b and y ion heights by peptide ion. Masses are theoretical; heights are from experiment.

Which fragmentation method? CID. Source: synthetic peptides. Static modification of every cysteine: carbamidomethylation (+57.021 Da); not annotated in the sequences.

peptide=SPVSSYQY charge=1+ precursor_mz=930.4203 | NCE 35
284.160	9	b3
310.140	5	y2
371.193	10	b4
458.225	10	b5
473.203	6	y3
560.235	3	y4
621.288	37	b6
647.267	19	y5
746.336	4	y6
749.346	100	b7
843.388	4	y7

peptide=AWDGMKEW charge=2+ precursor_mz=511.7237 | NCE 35
205.097	14	y1
258.124	47	b2
334.140	1	y2
373.151	17	b3
430.172	4	b4
462.235	10	y3
476.205	7	y7++
561.213	6	b5
593.275	5	y4
650.297	32	y5
689.308	3	b6
765.324	100	y6
818.350	19	b7

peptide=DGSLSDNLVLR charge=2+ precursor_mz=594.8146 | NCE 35
175.119	4	y1
260.088	14	b3
288.203	25	y2
373.172	7	b4
387.271	21	y3
460.204	7	b5
465.274	11	y8++
500.355	32	y4
508.790	11	y9++
537.301	2	y10++
575.231	4	b6
614.398	10	y5
689.274	2	b7
729.425	32	y6
802.358	7	b8
816.457	100	y7
901.426	12	b9
929.541	21	y8
1014.510	10	b10
1016.573	1	y9

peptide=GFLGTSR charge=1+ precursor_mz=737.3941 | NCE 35
262.151	47	y2
318.181	41	b3
363.199	37	y3
375.203	20	b4
420.220	61	y4
476.250	51	b5
533.304	100	y5
563.282	29	b6
680.373	20	y6

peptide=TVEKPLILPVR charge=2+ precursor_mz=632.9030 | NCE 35
201.123	4	b2
330.166	5	b3
371.240	6	y3
404.276	4	y7++
458.261	2	b4
468.324	9	y8++
484.324	9	y4
532.845	13	y9++
545.847	2	b10++
555.314	2	b5
582.379	3	y10++
597.408	5	y5
710.492	3	y6
781.482	4	b7
807.545	100	y7
894.566	4	b8
935.640	4	y8
1064.683	7	y9
1090.687	3	b10

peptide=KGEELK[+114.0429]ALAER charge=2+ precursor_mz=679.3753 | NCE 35
279.150	2	b5++
280.164	2	y5++
304.162	10	y2
315.166	7	b3
375.199	41	y3
401.233	7	y6++
435.738	6	b7++
444.209	8	b4
457.775	5	y7++
488.283	44	y4
492.280	2	b8++
522.296	7	y8++
527.798	2	b9++
557.293	19	b5
559.320	100	y5
586.817	7	y9++
592.320	5	b10++
615.328	38	y10++
799.431	30	b6
801.458	69	y6
870.468	27	b7
914.542	56	y7
983.552	25	b8
1043.584	36	y8
1054.589	11	b9
1172.627	15	y9
1183.632	24	b10
1229.648	70	y10

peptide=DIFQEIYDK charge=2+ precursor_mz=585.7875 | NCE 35
229.118	23	b2
262.140	7	y2
376.187	10	b3
398.198	1	y6++
425.203	32	y3
471.732	67	y7++
504.245	6	b4
528.274	4	y8++
538.287	12	y4
633.288	12	b5
667.330	22	y5
746.372	22	b6
795.388	29	y6
909.435	11	b7
942.457	100	y7
1024.462	8	b8